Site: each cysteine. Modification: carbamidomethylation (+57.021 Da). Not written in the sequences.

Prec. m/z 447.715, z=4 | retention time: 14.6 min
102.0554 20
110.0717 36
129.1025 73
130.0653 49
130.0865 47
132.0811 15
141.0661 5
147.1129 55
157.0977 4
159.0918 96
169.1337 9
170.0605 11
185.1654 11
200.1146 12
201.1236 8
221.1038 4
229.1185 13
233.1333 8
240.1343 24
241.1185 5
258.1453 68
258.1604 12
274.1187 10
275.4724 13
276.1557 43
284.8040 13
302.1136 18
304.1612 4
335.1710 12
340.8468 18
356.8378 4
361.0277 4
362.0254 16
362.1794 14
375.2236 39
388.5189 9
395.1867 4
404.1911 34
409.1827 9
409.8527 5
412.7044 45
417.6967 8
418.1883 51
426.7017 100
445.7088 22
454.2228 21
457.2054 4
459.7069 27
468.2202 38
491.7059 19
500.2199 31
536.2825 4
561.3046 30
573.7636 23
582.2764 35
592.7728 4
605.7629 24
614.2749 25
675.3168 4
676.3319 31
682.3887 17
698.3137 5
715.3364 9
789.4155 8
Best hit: (+43.01)-RKEEEHM(+15.99)IDWVEK - 70%
Neutral mass: 1786.831 Da
Fragment ions: 147.11 -> y(1) +K, 276.16 -> y(2) +E, 375.22 -> y(3) +V, 561.30 -> y(4) +W, 676.33 -> y(5) +D, 789.42 -> y(6) +I, 200.11 -> b(1) +(+43.01)-R, 715.34 -> b(5), 426.70 -> b(6) 2+ +H, 284.80 -> b(6) 3+, 500.22 -> b(7) 2+ +M(+15.99), 614.27 -> b(9) 2+ +ID, 409.85 -> b(9) 3+, 129.10 -> y(1)-H2O, 130.09 -> y(1)-NH3, 258.15 -> y(2)-H2O, 592.77 -> y(9)-H2O 2+, 698.31 -> b(5)-NH3, 417.70 -> b(6)-H2O 2+, 418.19 -> b(6)-NH3 2+, 491.71 -> b(7)-NH3 2+, 605.76 -> b(9)-NH3 2+, 201.12 -> int. ID-CO, 229.12 -> int. ID, 274.12 -> int. DW-CO, 302.11 -> int. DW, 102.06 -> Imm-E, 110.07 -> Imm-H, 159.09 -> Imm-W

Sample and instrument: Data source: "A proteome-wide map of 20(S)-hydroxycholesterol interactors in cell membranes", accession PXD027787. The sample originates from Mus musculus. A biotinylated, photoreactive chemoproteomics probe mimicking the osteogenic oxysterol 20(S)-hydroxycholesterol was used to map its protein interactors in membranes of living mouse fibroblasts. Probe pulldowns with competition by 20(S)-hydroxycholesterol and related sterols were quantified by TMT multiplexing or label-free analysis. Conditions of this sample: strain: NIH3T3; material: cell lysate; extract: biotinylated 20(S)-hydroxycholesterol probe pulldown. enzyme=trypsin. Which fragmentation method? HCD.